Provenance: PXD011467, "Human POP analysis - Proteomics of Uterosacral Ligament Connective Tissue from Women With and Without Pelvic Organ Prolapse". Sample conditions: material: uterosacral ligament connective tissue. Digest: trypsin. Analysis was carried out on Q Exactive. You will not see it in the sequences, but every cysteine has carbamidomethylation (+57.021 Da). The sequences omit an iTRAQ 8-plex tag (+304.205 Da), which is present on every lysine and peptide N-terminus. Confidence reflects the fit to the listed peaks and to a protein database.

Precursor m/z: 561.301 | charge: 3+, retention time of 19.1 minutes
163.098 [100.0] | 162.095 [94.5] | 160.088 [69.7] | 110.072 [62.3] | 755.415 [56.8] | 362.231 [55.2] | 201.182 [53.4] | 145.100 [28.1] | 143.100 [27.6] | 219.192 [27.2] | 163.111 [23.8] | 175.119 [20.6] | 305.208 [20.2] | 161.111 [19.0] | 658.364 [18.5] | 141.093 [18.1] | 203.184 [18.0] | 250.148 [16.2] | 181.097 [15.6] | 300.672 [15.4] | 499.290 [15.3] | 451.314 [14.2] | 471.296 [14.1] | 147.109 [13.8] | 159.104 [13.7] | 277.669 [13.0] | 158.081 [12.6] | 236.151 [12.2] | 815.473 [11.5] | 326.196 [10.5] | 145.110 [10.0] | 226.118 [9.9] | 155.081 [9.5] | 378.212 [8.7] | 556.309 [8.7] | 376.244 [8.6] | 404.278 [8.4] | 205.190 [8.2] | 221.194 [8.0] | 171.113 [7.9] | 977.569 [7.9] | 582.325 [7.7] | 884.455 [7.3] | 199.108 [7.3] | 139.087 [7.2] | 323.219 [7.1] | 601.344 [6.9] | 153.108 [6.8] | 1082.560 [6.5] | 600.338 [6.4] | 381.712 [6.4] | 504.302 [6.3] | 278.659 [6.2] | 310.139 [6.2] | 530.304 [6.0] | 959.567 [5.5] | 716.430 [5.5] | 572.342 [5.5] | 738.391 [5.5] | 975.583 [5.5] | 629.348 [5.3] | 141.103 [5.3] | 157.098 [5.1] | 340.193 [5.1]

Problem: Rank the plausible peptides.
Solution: GHTPTQ(deam)PGALNQR
Estimated probability: 0.99

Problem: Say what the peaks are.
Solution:
110.072,H immonium
175.119,y1
226.118,int(PGA)
250.148,b2++
300.672,b3++
340.193,b4-H2O++
362.231,b1
378.212,y7++
471.296,a2
499.290,b2
530.304,y4
572.342,a3
582.325,b3-H2O
600.338,b3
601.344,y5
658.364,y6
738.391,y7-NH3
755.415,y7
884.455,y8
1082.560,y10

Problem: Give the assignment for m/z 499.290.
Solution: What appears at m/z 499.290 is b2, namely the first 2 residues (GH), charge 1+.